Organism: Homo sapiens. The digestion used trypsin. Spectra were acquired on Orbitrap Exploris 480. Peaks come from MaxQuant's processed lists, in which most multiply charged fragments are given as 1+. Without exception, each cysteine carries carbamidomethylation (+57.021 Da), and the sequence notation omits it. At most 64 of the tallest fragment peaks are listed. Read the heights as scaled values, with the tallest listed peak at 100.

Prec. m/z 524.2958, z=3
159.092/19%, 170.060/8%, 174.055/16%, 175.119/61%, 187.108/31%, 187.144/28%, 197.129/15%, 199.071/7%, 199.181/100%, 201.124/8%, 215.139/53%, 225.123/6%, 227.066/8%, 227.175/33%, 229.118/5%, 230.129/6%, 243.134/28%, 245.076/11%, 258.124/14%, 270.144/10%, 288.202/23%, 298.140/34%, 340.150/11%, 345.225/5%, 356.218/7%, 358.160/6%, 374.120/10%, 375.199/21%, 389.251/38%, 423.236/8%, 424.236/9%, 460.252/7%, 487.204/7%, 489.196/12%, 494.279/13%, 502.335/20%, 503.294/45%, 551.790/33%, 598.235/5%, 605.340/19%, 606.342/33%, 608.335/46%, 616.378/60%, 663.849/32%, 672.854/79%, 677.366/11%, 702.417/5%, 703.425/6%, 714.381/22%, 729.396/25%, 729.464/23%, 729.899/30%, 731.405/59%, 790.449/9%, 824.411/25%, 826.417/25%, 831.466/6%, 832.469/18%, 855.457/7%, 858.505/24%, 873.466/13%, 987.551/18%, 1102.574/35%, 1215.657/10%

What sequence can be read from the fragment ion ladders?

For precursor m/z 524.2958 and charge 3+: neutral mass 1569.866 Da.

y ions read from the C-terminal end; the starting point is water plus a proton (19.018):
y1 175.119: +156.101 = R
y3 375.199: +200.080 = a gap consistent with A + E
y4 503.294: +128.095 = K
y5 616.378: +113.084 = L/I
y6 729.464: +113.086 = L/I
y7 858.505: +129.041 = E
y8 987.551: +129.046 = tentatively E
y9 1102.574: +115.023 = D
y10 1215.657: +113.083 = L/I
From the last y ion to the intact peptide (MH+): 355.22 = a gap that this step does not resolve

Reading the b ions from the N-terminus, with a proton (1.007) as the start:
b2 227.175: +226.168 = tentatively L/I + L/I
b3 356.218: +129.043 = E

The steps fix <gap 226.168>ELD<gap 129.046>ELLK<gap 200.080>R, where a mass stands for residues that they leave open. L stands for leucine or isoleucine, which have the same mass.

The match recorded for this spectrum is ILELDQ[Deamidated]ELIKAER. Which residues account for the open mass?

226.168: IL, 226.168 by calculation
129.046: Q[Deamidated], 129.043 by calculation
200.080: AE, 200.080 by calculation
The whole peptide comes to 1569.861 Da, against 1569.866 measured.

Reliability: 99%
Fragment assignments:
- 199.181: a2
- 672.854: y11²⁺
- 175.119: y1
- 616.378: y5
- 215.139: internal-LE-CO
- 608.335: y10²⁺
- 503.294: y4
- 1102.574: y9
- 227.175: b2
- 551.790: y9²⁺
- 663.849: y11-H2O²⁺
- 729.899: y12²⁺ iso1
- 243.134: internal-LE
- 824.411: b7-H2O
- 729.396: y12²⁺
- 858.505: y7
- 729.464: y6
- 375.199: y3
- 987.551: y8
- 494.279: y8²⁺
- 340.150: internal-ELD-H2O
- 245.076: internal-DQ[Deamidated]
- 1215.657: y10
- 374.120: internal-DQ[Deamidated]E
- 201.124: internal-LD-CO
- 487.204: internal-ELDQ[Deamidated]
- 356.218: b3
- 225.123: internal-LE-H2O
- 358.160: internal-ELD
- 229.118: internal-LD